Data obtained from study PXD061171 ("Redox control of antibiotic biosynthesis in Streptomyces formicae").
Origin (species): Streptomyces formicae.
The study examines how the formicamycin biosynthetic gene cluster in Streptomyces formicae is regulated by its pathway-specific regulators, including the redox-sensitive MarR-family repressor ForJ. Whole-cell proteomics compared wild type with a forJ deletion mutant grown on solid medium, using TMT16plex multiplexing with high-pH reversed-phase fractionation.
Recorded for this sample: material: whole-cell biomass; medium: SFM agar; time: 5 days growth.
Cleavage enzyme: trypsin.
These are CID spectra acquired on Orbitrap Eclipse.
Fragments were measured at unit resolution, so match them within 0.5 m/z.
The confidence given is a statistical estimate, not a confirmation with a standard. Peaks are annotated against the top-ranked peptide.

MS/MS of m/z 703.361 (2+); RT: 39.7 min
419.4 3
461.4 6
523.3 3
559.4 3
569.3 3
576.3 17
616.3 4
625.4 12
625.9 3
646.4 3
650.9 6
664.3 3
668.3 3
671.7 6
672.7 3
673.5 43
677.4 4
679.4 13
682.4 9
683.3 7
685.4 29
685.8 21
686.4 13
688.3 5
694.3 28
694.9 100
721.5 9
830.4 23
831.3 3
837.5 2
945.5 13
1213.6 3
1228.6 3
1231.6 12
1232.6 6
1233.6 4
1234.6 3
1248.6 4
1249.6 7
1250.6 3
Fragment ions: 694.3 = prec-H2O++, 830.4 = y7, 576.3 = b2, 945.5 = y8, 1231.6 = b8, 461.4 = b1, 1232.6 = b8 M+1, 1213.6 = b8-H2O, 559.4 = b2-NH3, 569.3 = y5, 831.3 = y7 M+1, 837.5 = b4
Suggested sequence: (+304.21)-RDFNSYGSR
Confidence: firm
Molecular formula: C54[13C]7H93N17[15N]2O19 | Calculated monoisotopic mass: 1404.7071 Da | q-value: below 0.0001 | Precursor neutral mass: 1404.707 Da | Residues whose order the peaks leave open: F3-N4, S5-S8